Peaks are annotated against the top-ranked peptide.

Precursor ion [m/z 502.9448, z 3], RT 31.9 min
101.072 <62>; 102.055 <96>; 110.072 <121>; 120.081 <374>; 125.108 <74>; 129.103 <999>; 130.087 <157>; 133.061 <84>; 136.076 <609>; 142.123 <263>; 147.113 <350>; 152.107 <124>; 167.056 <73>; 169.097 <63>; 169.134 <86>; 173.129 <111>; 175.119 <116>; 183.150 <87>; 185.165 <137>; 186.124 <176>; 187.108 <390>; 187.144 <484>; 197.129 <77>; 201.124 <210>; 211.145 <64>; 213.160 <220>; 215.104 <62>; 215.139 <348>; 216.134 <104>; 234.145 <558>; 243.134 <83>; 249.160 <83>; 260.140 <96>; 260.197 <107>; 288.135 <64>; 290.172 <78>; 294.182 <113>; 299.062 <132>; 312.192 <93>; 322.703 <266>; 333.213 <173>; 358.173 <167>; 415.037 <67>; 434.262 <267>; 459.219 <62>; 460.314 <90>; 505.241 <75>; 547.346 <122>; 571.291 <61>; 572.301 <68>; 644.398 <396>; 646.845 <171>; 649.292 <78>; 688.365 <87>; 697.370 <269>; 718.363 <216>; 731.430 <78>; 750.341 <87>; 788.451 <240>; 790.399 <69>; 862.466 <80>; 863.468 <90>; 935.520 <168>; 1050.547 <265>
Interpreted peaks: immonium F (120.081); y1-18 (129.103); y1-17 (130.087); y1 (147.113); int(VS-18) (169.097); int(TV-28) (173.129); int(PL-28) (183.150); int(GK) (186.124); int(VS) (187.108); a2 (187.144); b2-18 (197.129); int(TV) (201.124); int(PL) (211.145); b2 (215.139); y2-18 (216.134); y2 (234.145); int(PLT-18) (294.182); int(PLT) (312.192); y6^2 (322.703); y3 (333.213); int(GGKD) (358.173); y4 (434.262); y5 (547.346); b6 (572.301); y6 (644.398); y13^2 (646.845); y14-18^2 (688.365); y14^2 (697.370); y7 (731.430); y8 (788.451); y9 (935.520); y10 (1050.547)
Proposed peptide: LTGGKDFGSPLTVSK
Assignment confidence: 99%
PTMs: none; Explained intensity: 67%; Bonds covered: 12 of 14; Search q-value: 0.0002; Protein match: PDZ and LIM domain protein 5-like isoform X1 (LOC116308055, A0A6P8J2Q6); Order not fixed by the main ion series: G3-K5

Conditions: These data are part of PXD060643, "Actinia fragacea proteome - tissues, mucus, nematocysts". Sample from Actinia fragacea. Conditions of this sample: extract: SDT buffer protein extract, trypsin digest. The protein sample was treated with trypsin for digestion. Which instrument and fragmentation? Q Exactive HF and HCD.